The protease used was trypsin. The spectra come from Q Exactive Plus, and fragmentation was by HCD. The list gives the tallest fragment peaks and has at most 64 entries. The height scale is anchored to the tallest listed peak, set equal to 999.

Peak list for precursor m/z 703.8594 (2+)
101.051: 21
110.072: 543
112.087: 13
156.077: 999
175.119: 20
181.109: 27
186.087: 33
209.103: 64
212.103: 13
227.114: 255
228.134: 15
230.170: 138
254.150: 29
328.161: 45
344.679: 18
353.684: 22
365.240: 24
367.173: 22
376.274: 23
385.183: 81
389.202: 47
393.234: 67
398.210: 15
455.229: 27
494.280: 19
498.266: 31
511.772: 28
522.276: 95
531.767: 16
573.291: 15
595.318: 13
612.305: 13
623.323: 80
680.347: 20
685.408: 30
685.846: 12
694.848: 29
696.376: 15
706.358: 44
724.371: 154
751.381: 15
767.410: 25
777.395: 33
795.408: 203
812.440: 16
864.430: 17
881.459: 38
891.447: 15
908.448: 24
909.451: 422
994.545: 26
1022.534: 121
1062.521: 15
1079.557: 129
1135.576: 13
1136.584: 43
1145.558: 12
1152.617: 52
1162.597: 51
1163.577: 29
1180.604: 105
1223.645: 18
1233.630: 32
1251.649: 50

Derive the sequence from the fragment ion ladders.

The precursor appears at m/z 703.8594 with charge 2+; its neutral mass is 1405.704 Da.

y fragments, read from the C-terminus, starting with one water and one proton (19.018):
y1 156.077: +137.059 = H
y2 227.114: +71.037 = A
y3 328.161: +101.047 = T
y4 385.183: +57.022 = G
y5 498.266: +113.083 = L/I
y6 612.305: +114.039 = N
Gap from the last y ion to MH+: 794.41 = unidentified residues

b series read N-terminus first; origin at a proton (1.007):
b1 393.234: +392.227 = Y with the terminal +229.16
b2 522.276: +129.042 = E
b3 623.323: +101.047 = T
b4 724.371: +101.048 = T
b5 795.408: +71.037 = A
b6 909.451: +114.043 = N
b7 1022.534: +113.083 = L/I
b8 1079.557: +57.023 = G
b9 1180.604: +101.047 = T
b10 1251.649: +71.045 = A
The gap from the last b ion to the whole peptide (MH+, less water) is 137.05, which corresponds to H

Answer: the peptide is [+229.1629]-YETTANLGTAH, with calculated mass 1405.704 Da. Telling L from I takes more than these masses.

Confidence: very strong
Peaks accounted for: {"156.077": "y1", "227.114": "y2", "328.161": "y3", "385.183": "y4", "498.266": "y5", "612.305": "y6", "393.234": "b1", "522.276": "b2", "623.323": "b3", "724.371": "b4", "795.408": "b5", "909.451": "b6", "1022.534": "b7", "1079.557": "b8", "1180.604": "b9", "1251.649": "b10", "209.103": "y2-H2O", "367.173": "y4-H2O", "706.358": "b4-H2O", "777.395": "b5-H2O", "891.447": "b6-H2O", "1062.521": "b8-NH3", "1162.597": "b9-H2O", "1163.577": "b9-NH3", "1233.630": "b10-H2O", "365.240": "a1", "494.280": "a2", "696.376": "a4", "767.410": "a5", "881.459": "a6", "994.545": "a7", "1152.617": "a9", "1223.645": "a10", "694.848": "precursor-H2O²⁺", "186.087": "internal-AN", "228.134": "internal-NL", "110.072": "imm H", "230.170": "tag ion"}